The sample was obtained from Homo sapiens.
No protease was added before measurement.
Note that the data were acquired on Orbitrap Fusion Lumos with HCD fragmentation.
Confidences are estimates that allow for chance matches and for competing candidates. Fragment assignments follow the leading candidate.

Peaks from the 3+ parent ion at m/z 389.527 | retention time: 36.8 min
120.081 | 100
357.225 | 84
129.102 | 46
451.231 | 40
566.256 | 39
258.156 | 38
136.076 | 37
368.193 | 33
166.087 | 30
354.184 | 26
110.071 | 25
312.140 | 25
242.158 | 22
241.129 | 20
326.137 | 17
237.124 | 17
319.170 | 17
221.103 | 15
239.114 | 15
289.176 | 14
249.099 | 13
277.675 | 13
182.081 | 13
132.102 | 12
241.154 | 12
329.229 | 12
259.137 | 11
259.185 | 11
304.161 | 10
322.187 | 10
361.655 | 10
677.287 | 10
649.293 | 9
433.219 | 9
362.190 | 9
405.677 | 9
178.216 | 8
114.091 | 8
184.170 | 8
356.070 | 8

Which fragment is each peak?
120.081 imm. F, 166.087 y1, 241.129 b2-NH3, 258.156 b2, 322.187 y2, 329.229 a3, 357.225 b3, 368.193 p-CH4SO+++, 405.677 y6++, 433.219 y3-H2O, 451.231 y3, 566.256 y4, 649.293 y5-CH4SO

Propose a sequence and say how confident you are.
1. TRVPM[Oxidation]DERF [high]